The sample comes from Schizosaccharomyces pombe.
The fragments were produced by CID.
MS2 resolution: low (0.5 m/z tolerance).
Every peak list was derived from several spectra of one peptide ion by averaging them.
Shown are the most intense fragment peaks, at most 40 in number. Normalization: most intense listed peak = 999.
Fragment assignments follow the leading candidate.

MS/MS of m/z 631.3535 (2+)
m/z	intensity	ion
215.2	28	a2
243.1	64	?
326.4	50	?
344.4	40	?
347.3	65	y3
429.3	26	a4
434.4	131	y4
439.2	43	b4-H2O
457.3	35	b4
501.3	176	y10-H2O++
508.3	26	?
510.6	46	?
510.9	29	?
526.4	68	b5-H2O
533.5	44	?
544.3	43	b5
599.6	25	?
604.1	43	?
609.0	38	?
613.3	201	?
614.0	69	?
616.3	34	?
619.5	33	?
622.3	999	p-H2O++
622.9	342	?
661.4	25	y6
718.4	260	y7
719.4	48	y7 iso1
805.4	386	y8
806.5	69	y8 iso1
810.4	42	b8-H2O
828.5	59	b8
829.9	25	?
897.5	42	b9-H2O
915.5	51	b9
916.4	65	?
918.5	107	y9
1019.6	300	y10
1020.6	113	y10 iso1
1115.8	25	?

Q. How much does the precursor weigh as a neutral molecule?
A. By the relation M = (m/z − 1.00728) × 2, M is 1260.692 Da.

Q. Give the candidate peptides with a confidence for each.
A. LETLSGQVSSLK, firm

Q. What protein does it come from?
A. Protein transport protein sft1 (sft1, Q09730), residues 9 to 20.

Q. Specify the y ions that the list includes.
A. y3, y4, y6, y7, y8, y9 and y10.

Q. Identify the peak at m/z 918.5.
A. That's y9 at m/z 918.5, in other words the last 9 residues (LSGQVSSLK), charge 1+.